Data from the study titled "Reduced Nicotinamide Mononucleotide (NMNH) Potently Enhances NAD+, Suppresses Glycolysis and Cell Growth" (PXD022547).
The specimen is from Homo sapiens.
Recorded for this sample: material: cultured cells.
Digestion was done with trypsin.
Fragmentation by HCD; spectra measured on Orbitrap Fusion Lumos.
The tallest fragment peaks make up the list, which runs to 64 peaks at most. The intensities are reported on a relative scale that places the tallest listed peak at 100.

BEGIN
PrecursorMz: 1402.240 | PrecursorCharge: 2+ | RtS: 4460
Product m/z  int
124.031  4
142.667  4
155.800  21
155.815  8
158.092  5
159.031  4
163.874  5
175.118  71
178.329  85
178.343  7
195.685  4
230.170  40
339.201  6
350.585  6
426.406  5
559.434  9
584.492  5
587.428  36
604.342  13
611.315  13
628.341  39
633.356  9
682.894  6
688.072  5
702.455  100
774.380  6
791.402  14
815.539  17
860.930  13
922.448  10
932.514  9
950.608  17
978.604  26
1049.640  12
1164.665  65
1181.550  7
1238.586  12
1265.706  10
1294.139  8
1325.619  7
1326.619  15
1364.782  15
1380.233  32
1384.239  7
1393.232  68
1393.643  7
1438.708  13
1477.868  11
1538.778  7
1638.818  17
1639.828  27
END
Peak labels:
158.09 → y1-NH3
175.12 → y1
230.17 → whole tag
339.20 → int(PGIA)
559.43 → a1
587.43 → b1
611.32 → y6-NH3
628.34 → y6
702.46 → b2
774.38 → y7-NH3
791.40 → y7
815.54 → b3
950.61 → a4
978.60 → b4
1049.64 → b5
1393.23 → precursor-H2O^2
Possible identities:
1) [TMT6plex]-K[TMT6plex]DLYANTVLSGGSTM[Oxidation]YPGIADR (90%)
Mods: a TMT 6/10/11-plex tag on the N-terminus, a TMT 6/10/11-plex tag on K1 and oxidation on M15 | Elemental formula: C117[13C]8H201N29[15N]2O39S | Intensity explained: 50% | Cleavages seen: 8 of 21 | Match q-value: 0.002 | From protein: Beta-actin-like protein 2 (ACTBL2, Q562R1)